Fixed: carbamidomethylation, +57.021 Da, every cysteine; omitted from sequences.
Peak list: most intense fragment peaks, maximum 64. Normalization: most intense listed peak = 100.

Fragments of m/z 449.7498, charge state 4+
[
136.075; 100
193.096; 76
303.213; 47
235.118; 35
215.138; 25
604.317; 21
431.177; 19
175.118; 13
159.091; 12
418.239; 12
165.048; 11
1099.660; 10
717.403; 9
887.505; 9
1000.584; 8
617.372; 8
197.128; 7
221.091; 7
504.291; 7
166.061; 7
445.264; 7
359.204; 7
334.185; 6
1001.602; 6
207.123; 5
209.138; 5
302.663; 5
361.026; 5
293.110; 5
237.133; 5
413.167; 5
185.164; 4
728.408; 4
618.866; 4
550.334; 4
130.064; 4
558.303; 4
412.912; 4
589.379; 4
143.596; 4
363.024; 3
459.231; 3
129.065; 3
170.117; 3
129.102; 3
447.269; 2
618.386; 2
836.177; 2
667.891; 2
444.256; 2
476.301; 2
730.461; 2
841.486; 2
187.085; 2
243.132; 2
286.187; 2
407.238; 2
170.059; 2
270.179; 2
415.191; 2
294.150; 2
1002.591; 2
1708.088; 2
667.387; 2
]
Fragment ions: imm Y (136.075); y2-17(2+) (143.596); imm W (159.091); y1 (175.118); a2 (193.096); internal PH-28 (207.123); internal HV-28 (209.138); internal EI-28 (215.138); b2 (221.091); internal PH (235.118); internal HV (237.133); internal EI (243.132); internal VIG (270.179); y2-17 (286.187); internal YE (293.110); y4-17(2+) (294.150); y4(2+) (302.663); y2 (303.213); internal PHV (334.185); y5(2+) (359.204); internal HVIG (407.238); y10(3+) (412.912); y3 (418.239); y7(2+) (444.256); y11(3+) (445.264); internal IPHV (447.269); internal PHVIG (504.291); y9(2+) (550.334); y4 (604.317); internal PHVIGL (617.372); y10(2+) (618.866); y11(2+) (667.387); y11(2+) M+1 (667.891); y5 (717.403); y7 (887.505); y8 (1000.584); y9 (1099.660)
Ranking:
1) GYEIPHVIGLLWDKR (0.99)
Modifications: none
Calculated mass: 1794.9781 Da
Source protein: ATP citrate lyase, alpha subunit (aclA, A0A0K2G940)
Neutral mass: 1794.970 Da
Residues whose order the peaks leave open: G1-Y2, E3-I4, G9-L10

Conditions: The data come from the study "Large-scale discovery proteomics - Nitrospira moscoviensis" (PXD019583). The sample material stems from Nitrospira moscoviensis. Sample conditions: run type: fraction series; strain: M-1; genome: NZ_CP011801.1; material: cells; medium: NOB mineral salts medium with nitrite; setting: membrane bioreactor, steady state; extract: soluble protein fraction, high pH reversed-phase fractionated; fraction: high pH fraction 8. The digestion used trypsin. The measurements were made on Q Exactive.